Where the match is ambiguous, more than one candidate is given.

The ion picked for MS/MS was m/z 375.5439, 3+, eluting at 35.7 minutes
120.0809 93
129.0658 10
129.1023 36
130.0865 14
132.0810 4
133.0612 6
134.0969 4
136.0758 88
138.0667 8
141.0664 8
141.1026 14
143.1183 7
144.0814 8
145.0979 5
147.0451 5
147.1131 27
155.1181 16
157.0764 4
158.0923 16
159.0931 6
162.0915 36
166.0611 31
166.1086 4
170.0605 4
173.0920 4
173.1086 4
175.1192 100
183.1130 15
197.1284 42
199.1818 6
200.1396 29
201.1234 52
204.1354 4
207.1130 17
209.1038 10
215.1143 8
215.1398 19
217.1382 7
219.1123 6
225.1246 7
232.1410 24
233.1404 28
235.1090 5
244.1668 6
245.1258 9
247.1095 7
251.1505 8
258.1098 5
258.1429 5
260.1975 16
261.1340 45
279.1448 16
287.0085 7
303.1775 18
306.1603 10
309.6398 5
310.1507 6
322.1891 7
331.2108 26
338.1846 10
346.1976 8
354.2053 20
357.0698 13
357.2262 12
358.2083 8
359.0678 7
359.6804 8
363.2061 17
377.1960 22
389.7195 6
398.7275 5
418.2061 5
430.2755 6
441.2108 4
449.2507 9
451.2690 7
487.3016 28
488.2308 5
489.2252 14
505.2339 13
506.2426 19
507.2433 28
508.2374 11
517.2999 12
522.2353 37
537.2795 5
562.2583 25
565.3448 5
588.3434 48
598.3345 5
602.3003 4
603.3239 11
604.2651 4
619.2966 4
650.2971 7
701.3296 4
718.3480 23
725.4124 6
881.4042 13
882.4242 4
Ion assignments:
175.12,y_1 +R
232.14,y_2 +G
331.21,y_3 +V
166.11,y_3 2+
430.28,y_4 +V
487.30,y_5 +G
588.34,y_6 +T
725.41,y_7 +H
363.21,y_7 2+
398.73,y_8 2+ +A
449.25,y_9 2+ +T
537.28,b_5
158.09,y_1-NH3
215.11,y_2-NH3
354.21,y_7-H2O 2+
389.72,y_8-H2O 2+
200.14,a_2
310.15,internal-TAH
Likeliest peptide: NLTAHTGVVGR (almost certain)
Modified residues: none | Calculated monoisotopic mass: 1123.6098 Da | Precursor mass error: +0.1 ppm | Matched intensity: 24% | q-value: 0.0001 | From protein: Rho-GAP domain-containing protein (A0A8R2R5H6) | Residues: 681-691 | Species: Bombyx mori | Precursor neutral mass: 1123.610 Da

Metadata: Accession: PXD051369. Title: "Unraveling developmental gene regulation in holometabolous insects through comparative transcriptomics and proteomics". The specimen is from Bombyx mori. Sample conditions: material: whole animal; time: egg, freshly laid (white); stage: egg. Proteins were cut into peptides with trypsin. Recorded with HCD fragmentation (instrument: Orbitrap Exploris 480).